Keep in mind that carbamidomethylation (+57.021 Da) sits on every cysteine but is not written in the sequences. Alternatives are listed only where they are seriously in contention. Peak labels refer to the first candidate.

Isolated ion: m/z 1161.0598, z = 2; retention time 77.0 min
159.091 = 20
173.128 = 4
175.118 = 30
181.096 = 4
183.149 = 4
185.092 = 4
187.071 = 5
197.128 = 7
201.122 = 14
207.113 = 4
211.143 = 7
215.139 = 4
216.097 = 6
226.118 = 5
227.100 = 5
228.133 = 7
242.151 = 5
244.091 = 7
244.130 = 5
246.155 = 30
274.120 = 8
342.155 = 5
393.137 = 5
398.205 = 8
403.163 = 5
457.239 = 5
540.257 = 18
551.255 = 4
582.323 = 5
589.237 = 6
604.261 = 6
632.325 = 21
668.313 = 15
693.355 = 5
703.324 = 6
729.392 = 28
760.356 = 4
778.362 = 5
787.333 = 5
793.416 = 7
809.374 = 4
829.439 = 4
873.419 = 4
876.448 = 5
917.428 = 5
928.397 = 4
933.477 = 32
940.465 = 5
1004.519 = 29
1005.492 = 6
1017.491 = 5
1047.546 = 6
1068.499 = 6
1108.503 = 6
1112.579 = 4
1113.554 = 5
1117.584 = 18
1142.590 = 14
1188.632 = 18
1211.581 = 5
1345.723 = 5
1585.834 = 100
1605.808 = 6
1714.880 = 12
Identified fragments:
mz,ion
159.091,imm. W
173.128,int(SL-CO)
175.118,y1
187.071,b2
201.122,int(SL)
226.118,int(SGV-H2O)
227.100,int(EP)
228.133,int(GVA)
242.151,int(IAG)
244.130,int(SGV)
246.155,y2
274.120,int(SW)
398.205,int(PGSGV)
403.163,b4-H2O
457.239,y4-NH3
589.237,b5-H2O
632.325,y6
729.392,y7
793.416,y17++
876.448,y8
933.477,y9
1004.519,y10
1117.584,y11
1188.632,y12
1585.834,y17
1714.880,y18
Possible sequences:
1) ADFSWEPGSGVAIAGFPASLDAR (99%)
Modifications: none
Calculated mass: 2320.1124 Da
Precursor mass error: -3.2 ppm
Matched intensity: 65%
Bonds covered: 12 of 22
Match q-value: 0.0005
Order not fixed by the main ion series: A1-D2, F3-W5, P7-V11, A18-D21

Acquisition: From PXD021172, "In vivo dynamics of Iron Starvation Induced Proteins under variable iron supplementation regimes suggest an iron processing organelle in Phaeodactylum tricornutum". Sample: Phaeodactylum tricornutum. Conditions of this sample: material: cells. Digestion of the proteins employed trypsin. For these measurements the instrument was Q Exactive Plus.